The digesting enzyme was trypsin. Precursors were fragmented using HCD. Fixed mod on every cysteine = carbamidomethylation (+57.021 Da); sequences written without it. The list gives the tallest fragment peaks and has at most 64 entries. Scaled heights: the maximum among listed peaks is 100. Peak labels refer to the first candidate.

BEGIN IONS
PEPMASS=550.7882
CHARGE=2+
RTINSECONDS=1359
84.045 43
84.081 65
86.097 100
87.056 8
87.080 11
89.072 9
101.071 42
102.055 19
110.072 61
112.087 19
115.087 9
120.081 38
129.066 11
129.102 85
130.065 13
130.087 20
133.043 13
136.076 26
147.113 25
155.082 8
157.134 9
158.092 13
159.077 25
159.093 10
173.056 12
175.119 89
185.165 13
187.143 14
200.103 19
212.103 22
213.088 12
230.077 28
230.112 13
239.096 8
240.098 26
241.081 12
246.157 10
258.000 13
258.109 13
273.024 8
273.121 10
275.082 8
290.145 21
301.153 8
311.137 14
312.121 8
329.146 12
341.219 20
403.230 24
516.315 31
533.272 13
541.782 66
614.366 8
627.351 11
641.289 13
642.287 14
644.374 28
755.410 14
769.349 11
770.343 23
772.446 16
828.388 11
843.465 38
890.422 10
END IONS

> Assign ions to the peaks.
immonium E-H2O at 84.045; immonium L/I at 86.097; a(1) at 101.071; immonium E at 102.055; immonium R-NH3 at 112.087; y(1)-NH3 at 158.092; y(1) at 175.119; int AQ at 200.103; a(2) at 230.112; b(2)-H2O at 240.098; b(2)-NH3 at 241.081; b(2) at 258.109; y(2)-NH3 at 273.121; y(2) at 290.145; a(3) at 301.153; b(3)-H2O at 311.137; b(3)-NH3 at 312.121; b(3) at 329.146; y(3) at 403.230; y(4) at 516.315; p-H2O++ at 541.782; y(5)-NH3 at 627.351; y(5) at 644.374; y(6)-NH3 at 755.410; y(7) at 843.465

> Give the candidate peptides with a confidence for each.
QEAQQLLDR
P(correct): 99%

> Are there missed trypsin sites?
There are none.

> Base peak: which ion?
Assignment for m/z 86.097: immonium L/I, i.e. the immonium ion of leucine or isoleucine.

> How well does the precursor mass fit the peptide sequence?
With a calculated m/z of 550.7884, the error comes to -0.3 ppm.